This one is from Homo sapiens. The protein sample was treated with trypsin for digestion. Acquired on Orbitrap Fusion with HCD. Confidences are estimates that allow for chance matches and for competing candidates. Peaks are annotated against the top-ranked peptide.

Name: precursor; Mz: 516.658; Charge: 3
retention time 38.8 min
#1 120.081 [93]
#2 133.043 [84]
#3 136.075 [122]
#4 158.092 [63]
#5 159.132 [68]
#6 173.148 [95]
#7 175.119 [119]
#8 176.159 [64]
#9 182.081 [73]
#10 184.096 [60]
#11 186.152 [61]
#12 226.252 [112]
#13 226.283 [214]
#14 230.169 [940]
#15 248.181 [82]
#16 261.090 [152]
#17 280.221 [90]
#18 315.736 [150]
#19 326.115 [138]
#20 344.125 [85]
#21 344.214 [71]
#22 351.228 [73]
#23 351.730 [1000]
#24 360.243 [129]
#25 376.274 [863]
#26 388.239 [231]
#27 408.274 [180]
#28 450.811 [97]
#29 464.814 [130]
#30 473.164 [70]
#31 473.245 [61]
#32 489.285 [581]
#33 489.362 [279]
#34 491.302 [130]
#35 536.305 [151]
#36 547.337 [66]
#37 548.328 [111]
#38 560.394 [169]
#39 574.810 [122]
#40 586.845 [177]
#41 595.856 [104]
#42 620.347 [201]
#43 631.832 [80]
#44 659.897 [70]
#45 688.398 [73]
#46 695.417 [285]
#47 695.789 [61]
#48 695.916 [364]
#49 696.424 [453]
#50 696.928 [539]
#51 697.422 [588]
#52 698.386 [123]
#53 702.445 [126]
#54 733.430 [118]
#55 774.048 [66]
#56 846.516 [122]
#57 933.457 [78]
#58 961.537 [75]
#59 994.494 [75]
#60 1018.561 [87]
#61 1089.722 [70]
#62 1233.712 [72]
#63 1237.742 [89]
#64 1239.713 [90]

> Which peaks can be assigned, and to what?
{"376.274": "y1", "491.302": "y2", "620.347": "y3", "733.430": "y4", "846.516": "y5", "961.537": "y6", "702.445": "b2", "351.730": "b2(2+)", "408.274": "b3(2+)", "464.814": "b4(2+)", "586.845": "b6(2+)", "230.169": "intact tag"}

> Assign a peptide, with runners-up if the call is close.
[TMT6plex]-K[TMT6plex]DLLEDK[TMT6plex] 99%